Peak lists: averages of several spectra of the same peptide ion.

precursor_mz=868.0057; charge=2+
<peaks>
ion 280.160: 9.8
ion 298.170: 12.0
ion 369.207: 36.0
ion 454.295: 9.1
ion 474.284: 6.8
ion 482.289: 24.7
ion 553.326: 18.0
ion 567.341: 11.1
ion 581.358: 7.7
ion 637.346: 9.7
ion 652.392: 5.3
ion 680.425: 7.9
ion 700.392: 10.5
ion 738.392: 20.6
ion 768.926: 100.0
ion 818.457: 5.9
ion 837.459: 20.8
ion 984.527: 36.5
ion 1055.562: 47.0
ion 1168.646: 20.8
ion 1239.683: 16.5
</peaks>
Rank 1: VVPSIAIAFVTYEVVK
Confidence in the match: 0.99
Formula: C84H135N17O22
Matched intensity: 93%
Residues whose order the peaks leave open: P3-I5, E13-K16
Peak assignments: 280.160: int PSI-H2O, 298.170: int PSI, 369.207: int PSIA, 474.284: y4, 482.289: int PSIAI, 553.326: int PSIAIA, 567.341: b6, 637.346: y5, 680.425: b7, 738.392: y6, 768.926: y14(2+), 818.457: y15(2+), 837.459: y7, 984.527: y8, 1055.562: y9, 1168.646: y10, 1239.683: y11

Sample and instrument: The biological source of the sample is Zea mays. The data were collected using CID fragmentation.